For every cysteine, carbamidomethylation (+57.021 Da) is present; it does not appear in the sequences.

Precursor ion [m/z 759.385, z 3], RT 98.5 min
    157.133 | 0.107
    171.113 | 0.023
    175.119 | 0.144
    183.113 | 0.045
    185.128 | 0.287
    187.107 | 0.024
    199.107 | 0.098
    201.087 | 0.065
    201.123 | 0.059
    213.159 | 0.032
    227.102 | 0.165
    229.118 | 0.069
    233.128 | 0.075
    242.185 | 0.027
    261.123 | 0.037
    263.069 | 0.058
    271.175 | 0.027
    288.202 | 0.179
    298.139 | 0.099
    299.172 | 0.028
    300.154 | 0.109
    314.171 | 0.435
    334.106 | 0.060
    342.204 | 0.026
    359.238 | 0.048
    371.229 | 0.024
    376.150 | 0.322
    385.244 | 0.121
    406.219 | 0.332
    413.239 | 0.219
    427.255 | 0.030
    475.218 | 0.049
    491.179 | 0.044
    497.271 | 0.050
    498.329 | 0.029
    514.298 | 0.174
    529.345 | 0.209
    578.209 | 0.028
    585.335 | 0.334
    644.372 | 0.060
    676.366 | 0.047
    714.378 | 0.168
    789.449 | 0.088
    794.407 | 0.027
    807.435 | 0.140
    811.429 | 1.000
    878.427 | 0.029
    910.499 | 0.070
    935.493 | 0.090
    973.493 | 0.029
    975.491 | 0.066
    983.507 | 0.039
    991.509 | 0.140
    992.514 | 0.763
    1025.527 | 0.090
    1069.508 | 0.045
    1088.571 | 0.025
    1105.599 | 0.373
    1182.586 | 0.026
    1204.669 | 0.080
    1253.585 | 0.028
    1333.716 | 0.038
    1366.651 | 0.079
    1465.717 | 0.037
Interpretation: IKEFTGISDPYDVPEAPELR 99%
Modifications: none | Monoisotopic mass: 2275.1372 Da | Intensity explained: 46% | Bonds covered: 14 of 19 | Protein: Adenylyl-sulfate kinase (sat, Q5LV02) | Protein positions: 523-542 | Species: Ruegeria pomeroyi | Observed mass: 2275.133 Da
Fragment ions: 175.12 y1; 242.19 b2; 271.18 y2-NH3; 288.20 y2; 298.14 int PEA; 371.23 b3; 376.15 int DPY; 406.22 y7(2+); 475.22 int PYDV; 491.18 int DPYD; 497.27 y4-NH3; 514.30 y4; 585.34 y5; 676.37 b6; 714.38 y6; 789.45 b7; 794.41 y7-NH3; 811.43 y7; 910.50 y8; 973.49 b9-H2O; 991.51 b9; 1025.53 y9; 1088.57 b10; 1366.65 b12; 1465.72 b13
Likely also present: LAEVIGQYDGLAIR, 2+, precursor 759.42. Ions: 185.13 b2; 314.17 b3; 359.24 y3; 413.24 b4; 529.35 y5; 644.37 y6; 807.44 y7; 935.49 y8; 992.51 y9; 1105.60 y10; 1204.67 y11; 1333.72 y12

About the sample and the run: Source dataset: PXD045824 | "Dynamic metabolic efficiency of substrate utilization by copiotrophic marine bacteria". Organisms in this study: Alteromonas macleodii and Ruegeria pomeroyi DSS-3. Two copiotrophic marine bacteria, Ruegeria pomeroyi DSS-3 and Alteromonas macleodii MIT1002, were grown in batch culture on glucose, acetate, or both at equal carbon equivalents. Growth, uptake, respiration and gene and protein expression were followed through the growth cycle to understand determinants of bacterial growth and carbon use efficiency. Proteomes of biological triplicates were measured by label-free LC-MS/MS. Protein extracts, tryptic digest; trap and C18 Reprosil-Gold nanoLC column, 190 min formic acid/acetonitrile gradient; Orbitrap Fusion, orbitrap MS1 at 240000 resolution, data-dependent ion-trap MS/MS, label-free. Recorded for this sample: strain: DSS-3; material: cells; medium: acetate. Protease for the digest: trypsin. What were the spectra measured on? Orbitrap Fusion.